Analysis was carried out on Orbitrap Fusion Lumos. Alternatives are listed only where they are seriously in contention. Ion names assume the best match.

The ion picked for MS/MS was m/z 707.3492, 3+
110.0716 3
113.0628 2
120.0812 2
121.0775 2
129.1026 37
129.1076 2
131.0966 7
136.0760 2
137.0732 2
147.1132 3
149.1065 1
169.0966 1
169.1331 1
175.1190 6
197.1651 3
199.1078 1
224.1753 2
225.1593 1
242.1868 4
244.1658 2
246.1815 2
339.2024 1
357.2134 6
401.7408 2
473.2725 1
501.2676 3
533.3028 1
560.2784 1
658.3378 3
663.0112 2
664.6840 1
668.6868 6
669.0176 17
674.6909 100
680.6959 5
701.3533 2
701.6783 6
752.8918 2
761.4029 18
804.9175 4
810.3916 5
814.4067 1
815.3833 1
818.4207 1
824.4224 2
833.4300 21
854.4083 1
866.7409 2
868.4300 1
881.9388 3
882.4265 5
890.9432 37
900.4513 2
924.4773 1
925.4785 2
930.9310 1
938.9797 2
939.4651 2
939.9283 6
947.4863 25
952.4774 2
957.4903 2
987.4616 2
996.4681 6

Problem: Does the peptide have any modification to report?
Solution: Yes (phosphorylation on S13).

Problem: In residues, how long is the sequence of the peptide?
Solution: 19 residues in total.

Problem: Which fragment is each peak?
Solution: 175.12 [y1], 199.11 [b4-NH3^2], 224.18 [b2-H2O], 225.16 [b2-NH3], 242.19 [b2], 339.20 [b3-H2O], 357.21 [b3], 401.74 [y6^2], 473.27 [a5], 501.27 [b5], 533.30 [y9-H3PO4^2], 674.69 [parent-H3PO4^3], 701.35 [parent-H2O^3], 701.68 [parent-NH3^3], 761.40 [y14-H3PO4^2], 804.92 [y15-H3PO4^2], 810.39 [y14^2], 833.43 [y16-H3PO4^2], 882.43 [y16^2], 890.94 [y17-H3PO4^2], 900.45 [b9], 924.48 [b18-H3PO4^2], 930.93 [y17-H2O^2], 939.47 [b10-H2O], 939.93 [y17^2], 947.49 [y18-H3PO4^2], 987.46 [y18-H2O^2], 996.47 [y18^2]

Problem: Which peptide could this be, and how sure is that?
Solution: KLDGSPNTSGPPS[Phospho]RNMLLR
Estimated probability: 98%

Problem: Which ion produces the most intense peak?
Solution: The identity of the m/z 674.6909 peak is parent-H3PO4^3: the whole peptide after loss of phosphoric acid.

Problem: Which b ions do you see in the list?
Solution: b2, b3, b5 and b9.

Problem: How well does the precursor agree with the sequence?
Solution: m/z (calc) = 707.3488; error = +0.6 ppm.

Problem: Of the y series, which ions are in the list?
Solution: y1, y6, y14, y16, y17 and y18.